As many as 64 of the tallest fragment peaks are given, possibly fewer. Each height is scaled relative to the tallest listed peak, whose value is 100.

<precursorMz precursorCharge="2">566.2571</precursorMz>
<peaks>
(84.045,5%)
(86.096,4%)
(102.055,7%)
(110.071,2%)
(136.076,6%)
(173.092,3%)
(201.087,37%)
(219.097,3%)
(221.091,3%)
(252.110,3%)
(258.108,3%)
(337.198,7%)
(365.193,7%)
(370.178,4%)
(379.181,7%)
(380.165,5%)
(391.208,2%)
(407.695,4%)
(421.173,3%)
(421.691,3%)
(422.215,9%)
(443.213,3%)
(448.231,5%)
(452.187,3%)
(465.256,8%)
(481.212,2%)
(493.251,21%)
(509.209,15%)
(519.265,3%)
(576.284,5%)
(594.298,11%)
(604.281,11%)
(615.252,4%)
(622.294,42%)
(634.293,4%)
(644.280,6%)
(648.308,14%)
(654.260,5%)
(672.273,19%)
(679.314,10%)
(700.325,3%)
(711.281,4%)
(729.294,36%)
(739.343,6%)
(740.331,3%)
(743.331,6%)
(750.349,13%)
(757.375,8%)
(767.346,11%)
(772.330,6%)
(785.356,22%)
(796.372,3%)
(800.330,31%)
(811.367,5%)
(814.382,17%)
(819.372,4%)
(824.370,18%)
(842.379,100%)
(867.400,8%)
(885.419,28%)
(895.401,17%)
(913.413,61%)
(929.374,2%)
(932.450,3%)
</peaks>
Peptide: IGGHGAEYGAEA (very strong)
Chemical formula: C48H70N14O18 | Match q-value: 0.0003 | Neutral mass: 1130.500 Da | Cleavage: one end was not made by the enzyme
Peak labels:
<peaks>
(84.045,5%) <imm E-H2O>
(86.096,4%) <imm L/I>
(102.055,7%) <imm E>
(110.071,2%) <imm H>
(136.076,6%) <imm Y>
(173.092,3%) <unknown>
(201.087,37%) <y_2-H2O>
(219.097,3%) <y_2>
(221.091,3%) <internal YG>
(252.110,3%) <internal GGH>
(258.108,3%) <internal GAE>
(337.198,7%) <a_4>
(365.193,7%) <b_4>
(370.178,4%) <unknown>
(379.181,7%) <unknown>
(380.165,5%) <unknown>
(391.208,2%) <unknown>
(407.695,4%) <unknown>
(421.173,3%) <internal GAEY>
(421.691,3%) <b_9++>
(422.215,9%) <b_5>
(443.213,3%) <unknown>
(448.231,5%) <unknown>
(452.187,3%) <unknown>
(465.256,8%) <a_6>
(481.212,2%) <unknown>
(493.251,21%) <b_6>
(509.209,15%) <unknown>
(519.265,3%) <unknown>
(576.284,5%) <unknown>
(594.298,11%) <a_7>
(604.281,11%) <b_7-H2O>
(615.252,4%) <unknown>
(622.294,42%) <b_7>
(634.293,4%) <unknown>
(644.280,6%) <unknown>
(648.308,14%) <unknown>
(654.260,5%) <unknown>
(672.273,19%) <unknown>
(679.314,10%) <unknown>
(700.325,3%) <unknown>
(711.281,4%) <unknown>
(729.294,36%) <unknown>
(739.343,6%) <unknown>
(740.331,3%) <unknown>
(743.331,6%) <unknown>
(750.349,13%) <unknown>
(757.375,8%) <unknown>
(767.346,11%) <b_8-H2O>
(772.330,6%) <unknown>
(785.356,22%) <b_8>
(796.372,3%) <unknown>
(800.330,31%) <unknown>
(811.367,5%) <unknown>
(814.382,17%) <a_9>
(819.372,4%) <unknown>
(824.370,18%) <b_9-H2O>
(842.379,100%) <b_9>
(867.400,8%) <unknown>
(885.419,28%) <a_10>
(895.401,17%) <b_10-H2O>
(913.413,61%) <b_10>
(929.374,2%) <unknown>
(932.450,3%) <unknown>
</peaks>

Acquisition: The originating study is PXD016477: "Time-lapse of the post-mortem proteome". The sample material stems from Mus musculus. Dentaries cleaned, crushed, HCl-demineralised; pellet resuspended in ammonium bicarbonate/DTT/urea, trypsin digested; nano-LC C18 120 min gradient on Q Exactive, DDA top-10, label-free spectral counting. Sample conditions: strain: CBB6F1; material: mandible (dentary); genotype: wild type; treatment: post-mortem at 21 °C; time: 24 h post-mortem. Protease: trypsin. The experiment used Q Exactive as its mass spectrometer.